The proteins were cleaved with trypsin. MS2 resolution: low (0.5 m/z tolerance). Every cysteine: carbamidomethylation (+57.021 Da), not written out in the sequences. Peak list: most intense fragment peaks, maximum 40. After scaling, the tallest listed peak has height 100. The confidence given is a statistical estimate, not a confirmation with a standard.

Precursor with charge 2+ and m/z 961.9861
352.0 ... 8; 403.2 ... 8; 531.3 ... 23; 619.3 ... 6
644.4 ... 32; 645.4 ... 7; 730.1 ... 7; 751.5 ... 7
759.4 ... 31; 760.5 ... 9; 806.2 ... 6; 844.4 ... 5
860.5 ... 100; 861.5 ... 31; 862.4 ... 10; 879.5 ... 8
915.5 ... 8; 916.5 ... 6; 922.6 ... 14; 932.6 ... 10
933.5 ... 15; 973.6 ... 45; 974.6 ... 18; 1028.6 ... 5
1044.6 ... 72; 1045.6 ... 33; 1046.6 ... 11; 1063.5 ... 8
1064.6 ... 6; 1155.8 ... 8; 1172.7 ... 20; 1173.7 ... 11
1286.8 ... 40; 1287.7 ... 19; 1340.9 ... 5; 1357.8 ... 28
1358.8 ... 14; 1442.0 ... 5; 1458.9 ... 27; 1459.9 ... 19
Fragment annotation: 403.2 = y3 +LDR; 531.3 = y4 +Q; 644.4 = y5 +I; 759.4 = y6 +D; 860.5 = y7 +T; 973.6 = y8 +I; 1044.6 = y9 +A; 1172.7 = y10 +Q; 1286.8 = y11 +N; 1357.8 = y12 +A; 1458.9 = y13 +T; 730.1 = y13 2+; 352.0 = b3 +YMG; 751.5 = b7; 879.5 = b8 +Q; 1063.5 = b10 +AI; 1155.8 = y10-NH3; 1340.9 = y12-NH3; 806.2 = y15-H2O 2+; 619.3 = b6-H2O; 932.6 = b9-H2O; 933.5 = b9-NH3; 645.4 = y5 M+1; 760.5 = y6 M+1; 861.5 = y7 M+1; 974.6 = y8 M+1; 1045.6 = y9 M+1; 1064.6 = b10 M+1; 1173.7 = y10 M+1; 1287.7 = y11 M+1; 1358.8 = y12 M+1; 1459.9 = y13 M+1
Proposed sequence: YMGLTANQAITDIQLDR
Probability: 99%
Alternatives: -
Mods: none; Theoretical neutral mass: 1921.9568 Da; Error: +0.5 ppm; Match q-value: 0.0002; Observed mass: 1921.958 Da; Residues the ladder does not order: Y1-G3, L15-R17